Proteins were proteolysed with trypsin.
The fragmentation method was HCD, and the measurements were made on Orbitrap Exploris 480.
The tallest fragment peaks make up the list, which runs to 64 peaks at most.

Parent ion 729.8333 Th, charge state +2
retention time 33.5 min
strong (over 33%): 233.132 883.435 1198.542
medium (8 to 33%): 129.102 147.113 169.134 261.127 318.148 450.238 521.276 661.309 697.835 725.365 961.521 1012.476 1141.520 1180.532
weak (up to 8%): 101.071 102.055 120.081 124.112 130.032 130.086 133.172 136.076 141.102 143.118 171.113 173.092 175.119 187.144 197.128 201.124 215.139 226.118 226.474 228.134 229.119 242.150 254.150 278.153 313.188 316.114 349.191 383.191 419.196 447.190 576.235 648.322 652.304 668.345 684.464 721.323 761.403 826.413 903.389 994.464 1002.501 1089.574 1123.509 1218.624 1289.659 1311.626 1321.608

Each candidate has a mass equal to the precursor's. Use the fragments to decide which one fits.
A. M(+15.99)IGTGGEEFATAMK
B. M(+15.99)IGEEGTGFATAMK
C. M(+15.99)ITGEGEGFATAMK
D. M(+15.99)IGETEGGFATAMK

Best fit: B

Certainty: 99%
Identified fragments: 147.113 = y1; 278.153 = y2; 349.191 = y3; 450.238 = y4; 521.276 = y5; 668.345 = y6; 725.365 = y7; 826.413 = y8; 883.435 = y9; 1012.476 = y10; 1141.520 = y11; 1198.542 = y12; 1311.626 = y13; 261.127 = b2; 318.148 = b3; 447.190 = b4; 576.235 = b5; 129.102 = y1-H2O; 130.086 = y1-NH3; 994.464 = y10-H2O; 1123.509 = y11-H2O; 1180.532 = y12-H2O; 197.128 = b2-CH4SO; 254.150 = b3-CH4SO; 383.191 = b4-CH4SO; 233.132 = a2; 419.196 = a4; 697.835 = parent-CH4SO²⁺; 721.323 = parent-NH3²⁺; 173.092 = AT internal; 316.114 = GEE internal; 102.055 = imm E; 120.081 = imm F
Likely interfering peptide: VAAEQSLITVEGDK (2+), giving 171.113 = b2; 242.150 = b3; 648.322 = y6; 761.403 = y7; 961.521 = y9; 1089.574 = y10; 1218.624 = y11; 1289.659 = y12